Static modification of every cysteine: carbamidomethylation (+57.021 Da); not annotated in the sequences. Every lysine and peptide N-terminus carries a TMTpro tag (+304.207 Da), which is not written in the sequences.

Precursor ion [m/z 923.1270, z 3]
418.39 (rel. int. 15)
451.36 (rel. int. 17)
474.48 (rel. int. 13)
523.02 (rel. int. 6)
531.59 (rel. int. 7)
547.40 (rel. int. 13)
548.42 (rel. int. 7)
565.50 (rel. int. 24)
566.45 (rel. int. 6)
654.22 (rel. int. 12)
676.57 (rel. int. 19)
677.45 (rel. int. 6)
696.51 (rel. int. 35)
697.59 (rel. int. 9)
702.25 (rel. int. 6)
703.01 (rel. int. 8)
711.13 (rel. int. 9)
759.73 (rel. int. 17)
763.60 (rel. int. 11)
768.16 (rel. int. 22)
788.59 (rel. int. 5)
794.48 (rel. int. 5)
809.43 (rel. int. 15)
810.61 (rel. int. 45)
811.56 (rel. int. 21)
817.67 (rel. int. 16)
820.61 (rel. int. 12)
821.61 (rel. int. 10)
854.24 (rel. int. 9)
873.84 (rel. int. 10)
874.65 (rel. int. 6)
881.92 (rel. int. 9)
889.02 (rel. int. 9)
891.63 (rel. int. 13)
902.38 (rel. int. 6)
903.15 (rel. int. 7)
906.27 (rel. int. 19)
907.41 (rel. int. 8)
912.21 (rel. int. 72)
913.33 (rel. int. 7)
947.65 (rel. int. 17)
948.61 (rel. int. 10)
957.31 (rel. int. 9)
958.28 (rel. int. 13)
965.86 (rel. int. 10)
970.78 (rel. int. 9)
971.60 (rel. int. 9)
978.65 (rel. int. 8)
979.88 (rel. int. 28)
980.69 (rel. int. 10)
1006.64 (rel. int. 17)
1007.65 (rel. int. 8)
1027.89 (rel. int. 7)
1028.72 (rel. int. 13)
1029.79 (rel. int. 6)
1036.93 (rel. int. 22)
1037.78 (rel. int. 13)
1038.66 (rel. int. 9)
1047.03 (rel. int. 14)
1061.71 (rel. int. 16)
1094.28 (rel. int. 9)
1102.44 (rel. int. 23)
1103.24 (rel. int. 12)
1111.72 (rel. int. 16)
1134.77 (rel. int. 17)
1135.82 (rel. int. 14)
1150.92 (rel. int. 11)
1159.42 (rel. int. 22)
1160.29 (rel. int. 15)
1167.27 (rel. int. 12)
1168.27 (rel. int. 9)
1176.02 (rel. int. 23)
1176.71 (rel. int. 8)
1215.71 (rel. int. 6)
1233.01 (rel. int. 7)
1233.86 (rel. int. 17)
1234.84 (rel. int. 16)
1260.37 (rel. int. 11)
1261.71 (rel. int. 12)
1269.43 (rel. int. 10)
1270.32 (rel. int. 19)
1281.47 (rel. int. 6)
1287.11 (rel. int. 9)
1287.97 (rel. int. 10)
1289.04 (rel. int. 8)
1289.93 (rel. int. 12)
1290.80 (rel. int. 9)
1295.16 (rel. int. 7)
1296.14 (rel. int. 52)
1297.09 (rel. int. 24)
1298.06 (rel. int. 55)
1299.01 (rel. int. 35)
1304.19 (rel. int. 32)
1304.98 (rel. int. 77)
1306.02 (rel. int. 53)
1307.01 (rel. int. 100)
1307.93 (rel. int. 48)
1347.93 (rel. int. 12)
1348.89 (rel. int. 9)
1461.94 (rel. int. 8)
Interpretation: LEESGWQVNNNMNHNMNK (very strong, 99%)
Modified residues: only the fixed ones; Error: +4.6 ppm; Intensity explained: 37%; Cleavages seen: 17 of 17; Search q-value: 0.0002; From protein: Disks large-associated protein 5 (DLGAP5, Q15398); Position in protein: 530-547; Taxon: Homo sapiens; Neutral mass: 2766.359 Da
Ions assigned:
451.36 y1
565.50 y2
696.51 y3
810.61 y4
947.65 y5
1061.71 y6
531.59 y6^2+
711.13 y9^2+
768.16 y10^2+
817.67 y11^2+
881.92 y12^2+
1176.02 y17^2+
418.39 b1
547.40 b2
676.57 b3
763.60 b4
820.61 b5
1006.64 b6
1134.77 b7
1233.86 b8
1347.93 b9
1461.94 b10
788.59 b11^2+
854.24 b12^2+
979.88 b14^2+
1036.93 b15^2+
1159.42 b17^2+
1215.71 b8-H2O
970.78 b14-H2O^2+
978.65 a6
474.48 y5^2+ or y9^3+
1102.44 b16^2+ or y16-H2O^2+
566.45 y2 isotope
677.45 b3 isotope
697.59 y3 isotope
811.56 y4 isotope
948.61 y5 isotope
1007.65 b6 isotope
1135.82 b7 isotope
1234.84 b8 isotope
1348.89 b9 isotope

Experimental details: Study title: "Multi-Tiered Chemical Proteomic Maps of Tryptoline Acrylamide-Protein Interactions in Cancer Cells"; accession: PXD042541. Sample organism: Homo sapiens. Sample details: strain: Ramos; material: cells. Proteins were proteolysed with trypsin. The spectra were recorded with CID fragmentation. Fragment tolerance: 0.5 m/z.